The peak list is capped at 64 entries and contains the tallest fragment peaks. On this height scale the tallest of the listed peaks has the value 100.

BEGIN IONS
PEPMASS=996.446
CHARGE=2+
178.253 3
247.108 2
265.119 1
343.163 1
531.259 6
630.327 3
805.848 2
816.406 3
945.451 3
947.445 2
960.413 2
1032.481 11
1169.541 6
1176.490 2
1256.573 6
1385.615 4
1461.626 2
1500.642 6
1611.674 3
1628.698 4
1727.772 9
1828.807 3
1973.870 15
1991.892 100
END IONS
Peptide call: YTVQDESHSEWVSC(cam)VR(+10)
Chance of being right: 99%
Formula: C78[13C]6H124N20[15N]4O30S | Calculated mass: 1990.8719 Da | Bonds covered: 12 of 15 | Source protein: Small ribosomal subunit protein RACK1 (RACK1, P63244) | Location: 140-155 | Taxon: Homo sapiens | Neutral mass: 1990.877 Da | Residues the ladder does not order: S13-R16
Fragment annotation:
247.108 → b2-H2O
265.119 → b2
343.163 → int VQD
531.259 → y4
630.327 → y5
805.848 → y13-H2O²⁺
816.406 → y6
945.451 → y7
960.413 → b8
1032.481 → y8
1169.541 → y9
1176.490 → b10
1256.573 → y10
1385.615 → y11
1461.626 → b12
1500.642 → y12
1611.674 → y13-NH3
1628.698 → y13
1727.772 → y14
1828.807 → y15
1991.892 → parent

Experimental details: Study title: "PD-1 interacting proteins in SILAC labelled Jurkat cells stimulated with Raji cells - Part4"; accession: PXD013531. The sample comes from Homo sapiens. Jurkat-PD-1-OST cells mixed with SILAC heavy (Lys8/Arg10) Raji cells plus SEE, lysed in n-dodecyl-β-maltoside, Strep-Tactin affinity purification, trypsin digestion; Orbitrap Fusion Lumos HCD data-dependent acquisition. Sample conditions: strain: Jurkat T cells with heavy-labelled Raji B cells; material: PD-1-OST affinity-purified complexes from cell lysate; extract: Strep-Tactin affinity purification. Enzyme used for proteolysis: trypsin. Measured on Orbitrap Fusion Lumos. Peaks come from MaxQuant's processed lists, in which most multiply charged fragments are given as 1+.